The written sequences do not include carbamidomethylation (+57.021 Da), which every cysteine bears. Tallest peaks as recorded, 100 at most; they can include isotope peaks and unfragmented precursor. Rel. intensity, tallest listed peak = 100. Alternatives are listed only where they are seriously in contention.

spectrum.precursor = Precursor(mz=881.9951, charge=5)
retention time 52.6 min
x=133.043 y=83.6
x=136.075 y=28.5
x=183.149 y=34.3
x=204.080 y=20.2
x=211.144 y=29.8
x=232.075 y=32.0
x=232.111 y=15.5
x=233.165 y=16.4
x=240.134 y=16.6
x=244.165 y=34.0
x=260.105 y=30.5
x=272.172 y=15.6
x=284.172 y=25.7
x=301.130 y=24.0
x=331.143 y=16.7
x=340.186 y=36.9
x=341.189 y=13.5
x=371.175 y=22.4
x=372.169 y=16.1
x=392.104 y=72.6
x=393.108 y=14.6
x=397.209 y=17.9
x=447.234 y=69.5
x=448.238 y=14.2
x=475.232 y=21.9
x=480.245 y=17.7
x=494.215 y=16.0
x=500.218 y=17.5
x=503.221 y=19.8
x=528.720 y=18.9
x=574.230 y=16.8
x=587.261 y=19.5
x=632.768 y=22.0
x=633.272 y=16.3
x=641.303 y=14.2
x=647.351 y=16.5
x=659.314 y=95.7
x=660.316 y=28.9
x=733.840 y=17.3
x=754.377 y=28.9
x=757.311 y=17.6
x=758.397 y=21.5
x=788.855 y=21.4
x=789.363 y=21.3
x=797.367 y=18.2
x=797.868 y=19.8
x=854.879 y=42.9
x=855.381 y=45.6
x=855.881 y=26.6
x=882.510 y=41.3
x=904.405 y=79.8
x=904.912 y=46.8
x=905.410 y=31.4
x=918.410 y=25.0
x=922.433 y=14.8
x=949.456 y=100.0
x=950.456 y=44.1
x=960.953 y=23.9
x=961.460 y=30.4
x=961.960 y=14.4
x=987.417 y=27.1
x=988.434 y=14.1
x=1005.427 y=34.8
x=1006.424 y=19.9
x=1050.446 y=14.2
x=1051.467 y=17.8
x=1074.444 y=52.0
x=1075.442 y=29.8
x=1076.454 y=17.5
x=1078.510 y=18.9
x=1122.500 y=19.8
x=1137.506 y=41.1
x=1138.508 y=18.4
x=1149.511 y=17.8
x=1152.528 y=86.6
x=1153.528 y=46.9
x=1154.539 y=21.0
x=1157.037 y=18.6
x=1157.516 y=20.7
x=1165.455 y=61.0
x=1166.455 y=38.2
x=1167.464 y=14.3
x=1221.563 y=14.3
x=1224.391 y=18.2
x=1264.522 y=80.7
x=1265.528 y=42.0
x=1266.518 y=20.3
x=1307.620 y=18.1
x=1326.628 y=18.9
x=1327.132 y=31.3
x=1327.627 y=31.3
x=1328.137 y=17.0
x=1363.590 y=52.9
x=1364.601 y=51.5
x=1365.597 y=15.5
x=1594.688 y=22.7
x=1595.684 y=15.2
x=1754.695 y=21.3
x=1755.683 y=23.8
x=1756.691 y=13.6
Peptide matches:
- AYHPQCFTCVVCACPLEGTSFIVDQANQPHCVPDYHK, confident
Monoisotopic mass: 4404.9272 Da
Mass error: +2.7 ppm
From protein: Zyxin (Zyx, Q62523)
Position in protein: 454-490
Organism: Mus musculus
Stretches of unproven order: A1-H3, P4-C6, F7-T8, C12-A13, P15-L16, G18-F21, Q25-Q28, P29-H30, P33-D34, H36-K37
Peak labels:
mz,ion
133.043,imm C(cam)
136.075,imm Y
183.149,PL-CO internal
204.080,CA-CO internal
211.144,PL internal
232.075,CA internal
232.111,CV-CO internal
260.105,CV internal
284.172,y2
301.130,YH internal
331.143,VCA internal
340.186,PLE internal
341.189,PLE internal isotope
371.175,y6-NH3++
372.169,b3
392.104,CAC internal
393.108,CAC internal isotope
397.209,PLEG internal
447.234,y3
448.238,y3 isotope
494.215,b8-H2O++
500.218,CPLE internal
503.221,b8++
574.230,b9-H2O++
632.768,b10++
633.272,b10++ isotope
641.303,y5-H2O
659.314,y5
660.316,y5 isotope
757.311,b6
758.397,y6
788.855,y13-NH3++
789.363,y13-NH3++ isotope
797.367,y13++
797.868,y13++ isotope
854.879,y14++
855.381,y14++ isotope
855.881,y14++ 2nd isotope
904.405,y15++
904.912,y15++ isotope
905.410,y15++ 2nd isotope
918.410,y7
960.953,y16++
961.460,y16++ isotope
961.960,y16++ 2nd isotope
987.417,b8-H2O
1005.427,b8
1006.424,b8 isotope
1152.528,y9
1153.528,y9 isotope
1154.539,y9 2nd isotope
1157.037,y20++
1165.455,b9
1166.455,b9 isotope
1167.464,b9 2nd isotope
1221.563,y21++
1264.522,b10
1265.528,b10 isotope
1326.628,y23++
1327.132,y23++ isotope
1327.627,y23++ 2nd isotope
1328.137,y23++ 3rd isotope
1363.590,b11
1364.601,b11 isotope
1365.597,b11 2nd isotope
1594.688,b13
1595.684,b13 isotope
1754.695,b14

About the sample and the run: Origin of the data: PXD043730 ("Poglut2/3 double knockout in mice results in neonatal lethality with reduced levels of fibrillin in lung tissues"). Material from Mus musculus was analysed. The proteins had been digested by trypsin. The measurements used Q Exactive as the mass spectrometer and HCD for fragmentation.